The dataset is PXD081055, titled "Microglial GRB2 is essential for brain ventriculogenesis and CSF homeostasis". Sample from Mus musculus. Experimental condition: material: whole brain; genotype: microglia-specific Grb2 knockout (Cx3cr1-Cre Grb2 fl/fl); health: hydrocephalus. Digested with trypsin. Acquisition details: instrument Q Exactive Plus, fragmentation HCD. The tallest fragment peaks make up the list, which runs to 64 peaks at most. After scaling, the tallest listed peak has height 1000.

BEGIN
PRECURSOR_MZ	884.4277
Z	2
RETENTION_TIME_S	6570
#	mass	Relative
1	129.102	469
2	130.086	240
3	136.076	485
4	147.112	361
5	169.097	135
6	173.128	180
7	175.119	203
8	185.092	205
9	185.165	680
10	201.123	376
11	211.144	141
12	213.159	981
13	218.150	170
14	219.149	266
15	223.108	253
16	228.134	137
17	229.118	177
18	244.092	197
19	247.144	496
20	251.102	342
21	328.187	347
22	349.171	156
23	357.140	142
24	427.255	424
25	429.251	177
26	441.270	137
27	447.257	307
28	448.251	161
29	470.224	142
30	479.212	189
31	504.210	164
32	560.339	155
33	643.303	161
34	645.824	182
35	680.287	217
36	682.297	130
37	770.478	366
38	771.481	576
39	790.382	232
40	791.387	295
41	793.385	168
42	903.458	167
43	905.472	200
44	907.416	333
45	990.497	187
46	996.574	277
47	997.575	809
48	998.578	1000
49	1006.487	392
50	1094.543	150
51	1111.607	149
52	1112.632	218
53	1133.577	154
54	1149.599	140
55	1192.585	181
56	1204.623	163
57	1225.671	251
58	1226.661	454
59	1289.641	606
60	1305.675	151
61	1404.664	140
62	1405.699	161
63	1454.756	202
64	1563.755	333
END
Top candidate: YSIDPSVVNISDEMAK
Posterior probability: 99%
Lower-ranked matches: none
PTMs: none
Chemical formula: C76H122N18O28S
Backbone bonds with an ion: 9 of 15
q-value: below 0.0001
Protein: Sodium bicarbonate cotransporter 3 (Slc4a7, Q8BTY2)
Order not fixed by the main ion series: Y1-S2, S6-V7, N9-I10, S11-M14
What each peak is: 129.102 y1-H2O; 130.086 y1-NH3; 136.076 imm Y; 147.112 y1; 201.123 y2-NH3; 218.150 y2; 223.108 a2; 251.102 b2; 479.212 b4; 680.287 y6; 907.416 y8; 1006.487 y9; 1192.585 y11; 1289.641 y12; 1404.664 y13